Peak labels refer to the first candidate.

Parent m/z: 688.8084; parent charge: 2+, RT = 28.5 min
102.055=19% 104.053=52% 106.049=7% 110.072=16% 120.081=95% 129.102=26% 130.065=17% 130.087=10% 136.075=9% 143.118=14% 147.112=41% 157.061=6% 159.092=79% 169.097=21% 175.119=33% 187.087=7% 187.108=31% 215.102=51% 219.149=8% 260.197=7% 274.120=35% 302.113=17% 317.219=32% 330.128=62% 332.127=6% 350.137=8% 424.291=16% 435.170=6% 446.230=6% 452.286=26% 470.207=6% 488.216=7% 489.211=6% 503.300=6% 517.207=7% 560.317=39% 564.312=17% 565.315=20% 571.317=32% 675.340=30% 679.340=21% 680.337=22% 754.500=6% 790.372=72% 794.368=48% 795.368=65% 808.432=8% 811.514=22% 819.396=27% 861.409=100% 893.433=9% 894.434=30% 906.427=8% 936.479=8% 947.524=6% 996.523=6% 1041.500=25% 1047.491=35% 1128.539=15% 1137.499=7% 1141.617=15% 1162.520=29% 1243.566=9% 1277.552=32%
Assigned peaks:
y1-H2O+	129.10
y1-NH3+	130.09
y1+	147.11
W immonium	159.09
a2+	187.11
b2+	215.10
y2+	260.20
internal-DW-CO	274.12
internal-DW	302.11
y3+	317.22
b3+	330.13
y4+	503.30
y5+	560.32
y6+	675.34
y7+	790.37
y8+	861.41
y9+	1047.49
y10+	1162.52
y11+	1277.55
Hits:
  VDDWAN(+0.98)DGWGLK (confidence 99%)
Molecular formula: C62H85N15O21; Monoisotopic mass: 1375.6044 Da; Share of listed intensity explained: 47%; Cleavages seen: 11 of 11

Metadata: Taxon: Homo sapiens. Conditions of this sample: run type: fraction series; strain: Hep3B; material: cells; health: hepatocellular carcinoma; method: Q Exactive, data-dependent LC-MS/MS; fraction: fraction 24. Fragmentation | HCD.